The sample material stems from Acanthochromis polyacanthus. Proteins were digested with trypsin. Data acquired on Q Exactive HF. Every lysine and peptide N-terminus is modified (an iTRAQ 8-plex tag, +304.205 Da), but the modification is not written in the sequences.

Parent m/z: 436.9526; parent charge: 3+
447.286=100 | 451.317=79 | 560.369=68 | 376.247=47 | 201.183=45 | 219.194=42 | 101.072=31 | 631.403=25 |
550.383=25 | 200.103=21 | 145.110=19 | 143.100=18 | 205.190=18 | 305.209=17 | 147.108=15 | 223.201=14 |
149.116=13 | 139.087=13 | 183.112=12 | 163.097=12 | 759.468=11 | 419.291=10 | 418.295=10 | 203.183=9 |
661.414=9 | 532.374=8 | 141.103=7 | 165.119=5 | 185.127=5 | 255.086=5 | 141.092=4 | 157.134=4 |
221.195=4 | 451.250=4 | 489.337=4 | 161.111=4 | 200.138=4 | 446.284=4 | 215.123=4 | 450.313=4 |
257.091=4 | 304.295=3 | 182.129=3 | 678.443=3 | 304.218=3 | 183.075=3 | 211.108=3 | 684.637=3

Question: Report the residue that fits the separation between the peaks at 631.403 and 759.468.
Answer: Gap of 128.065 observed, consistent with residue mass 128.059 for glutamine (Q).

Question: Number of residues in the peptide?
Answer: It has 7 residues.

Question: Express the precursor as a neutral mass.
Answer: (m/z − 1.00728) × 3 = 1307.836 Da.

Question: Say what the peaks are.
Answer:
451.317: y_1
550.383: y_2
678.443: y_3
376.247: b_1
447.286: b_2
560.369: b_3
631.403: b_4
759.468: b_5
661.414: y_3-NH3
419.291: a_2
532.374: a_3
157.134: internal AL-CO
185.127: internal AL
200.103: internal AQ
101.072: Imm-Q
305.209: tag ion

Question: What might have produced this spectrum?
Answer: AALAQVK - confident

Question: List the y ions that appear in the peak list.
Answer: y1, y2 and y3.

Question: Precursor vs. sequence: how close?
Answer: The m/z calculates to 436.9535, so the error is -2.0 ppm.

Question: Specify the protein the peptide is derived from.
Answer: Ubiquinol-cytochrome c reductase core protein 2b (A0A3Q1GZ43), residues 348 to 354.

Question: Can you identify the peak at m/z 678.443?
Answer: The peak at m/z 678.443 is assigned to y_3, which represents the last 3 residues (QVK), charge 1+.